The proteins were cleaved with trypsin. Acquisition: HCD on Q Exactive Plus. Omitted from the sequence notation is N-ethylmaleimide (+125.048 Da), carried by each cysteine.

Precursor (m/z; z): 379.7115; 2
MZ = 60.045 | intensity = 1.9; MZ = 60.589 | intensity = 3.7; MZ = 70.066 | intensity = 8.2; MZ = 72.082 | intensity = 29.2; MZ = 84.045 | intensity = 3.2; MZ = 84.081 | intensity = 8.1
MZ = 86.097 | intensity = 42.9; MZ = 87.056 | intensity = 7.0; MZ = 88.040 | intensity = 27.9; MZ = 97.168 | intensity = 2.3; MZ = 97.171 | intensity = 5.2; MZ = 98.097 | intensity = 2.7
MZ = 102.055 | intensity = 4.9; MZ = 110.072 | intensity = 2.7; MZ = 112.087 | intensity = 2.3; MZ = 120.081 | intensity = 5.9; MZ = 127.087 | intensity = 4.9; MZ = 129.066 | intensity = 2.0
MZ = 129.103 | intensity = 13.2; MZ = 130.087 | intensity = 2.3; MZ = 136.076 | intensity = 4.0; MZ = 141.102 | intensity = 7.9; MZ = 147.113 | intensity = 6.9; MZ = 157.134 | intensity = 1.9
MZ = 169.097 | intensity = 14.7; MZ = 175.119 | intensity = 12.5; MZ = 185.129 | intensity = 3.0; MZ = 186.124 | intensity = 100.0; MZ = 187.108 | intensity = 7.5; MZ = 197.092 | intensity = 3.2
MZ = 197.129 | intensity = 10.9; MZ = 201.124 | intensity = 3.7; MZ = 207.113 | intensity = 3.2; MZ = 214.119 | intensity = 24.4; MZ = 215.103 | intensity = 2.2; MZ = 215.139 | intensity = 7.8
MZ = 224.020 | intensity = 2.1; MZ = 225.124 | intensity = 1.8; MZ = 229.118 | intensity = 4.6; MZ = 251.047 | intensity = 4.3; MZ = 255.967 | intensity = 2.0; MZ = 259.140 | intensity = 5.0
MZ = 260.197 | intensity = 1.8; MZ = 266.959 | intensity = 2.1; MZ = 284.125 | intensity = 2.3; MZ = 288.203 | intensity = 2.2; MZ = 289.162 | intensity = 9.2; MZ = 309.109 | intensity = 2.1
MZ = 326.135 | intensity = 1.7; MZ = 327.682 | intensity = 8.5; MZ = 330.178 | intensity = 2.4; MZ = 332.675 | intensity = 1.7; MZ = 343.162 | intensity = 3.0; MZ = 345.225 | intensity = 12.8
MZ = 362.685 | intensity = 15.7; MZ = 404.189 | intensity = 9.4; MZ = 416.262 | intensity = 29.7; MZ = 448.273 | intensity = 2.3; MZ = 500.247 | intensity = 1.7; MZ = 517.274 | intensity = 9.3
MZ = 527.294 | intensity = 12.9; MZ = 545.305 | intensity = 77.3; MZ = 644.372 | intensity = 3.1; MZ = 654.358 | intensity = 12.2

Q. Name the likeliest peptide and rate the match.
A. {"NVEAGLR": "firm"}

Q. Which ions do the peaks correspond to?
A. V immonium 72.082 | E-H2O immonium 84.045 | L/I immonium 86.097 | a1+ 87.056 | E immonium 102.055 | R-NH3 immonium 112.087 | internal AG 129.066 | y1+ 175.119 | a2+ 186.124 | b2-NH3+ 197.092 | internal VE-CO 201.124 | b2+ 214.119 | internal VE 229.118 | y2+ 288.203 | b3-NH3+ 326.135 | b3+ 343.162 | y3+ 345.225 | y4+ 416.262 | y5-H2O+ 527.294 | y5+ 545.305 | y6+ 644.372